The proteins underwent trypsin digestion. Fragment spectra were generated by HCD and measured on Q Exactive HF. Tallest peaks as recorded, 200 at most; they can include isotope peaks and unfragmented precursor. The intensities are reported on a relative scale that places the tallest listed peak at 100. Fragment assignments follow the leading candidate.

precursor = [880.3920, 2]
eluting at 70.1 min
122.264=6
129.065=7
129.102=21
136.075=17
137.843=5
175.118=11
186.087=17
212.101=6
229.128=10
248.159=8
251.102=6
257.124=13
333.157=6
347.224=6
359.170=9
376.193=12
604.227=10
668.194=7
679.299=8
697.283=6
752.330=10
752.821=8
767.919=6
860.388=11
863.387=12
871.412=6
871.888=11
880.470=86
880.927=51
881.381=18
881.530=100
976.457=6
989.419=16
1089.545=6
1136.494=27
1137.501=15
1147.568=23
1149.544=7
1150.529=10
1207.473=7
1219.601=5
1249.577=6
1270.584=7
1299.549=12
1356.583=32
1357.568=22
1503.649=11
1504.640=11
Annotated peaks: b_2 = 129.065, y_1-H2O = 129.102, immonium Y = 136.075, b_3 = 186.087, a_4 = 229.128, b_4 = 257.124, y_3 = 347.224, y_12²⁺ = 752.330, y_7 = 860.388, y_8 = 989.419, y_9 = 1136.494, y_9 iso1 = 1137.501, y_10 = 1299.549, y_11 = 1356.583, y_12 = 1503.649, y_12 iso1 = 1504.640
Ranked matches: {"GAGAFGYFEC(cam)THDISK": 0.99}
PTMs: carbamidomethylation on C10; Elemental formula: C78H110N20O25S; Precursor mass error: +1.3 ppm; Matched intensity: 32%; Backbone bonds with an ion: 9 of 15; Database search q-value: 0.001; Order taken from the database: G1-A2, C10-D13, I14-K16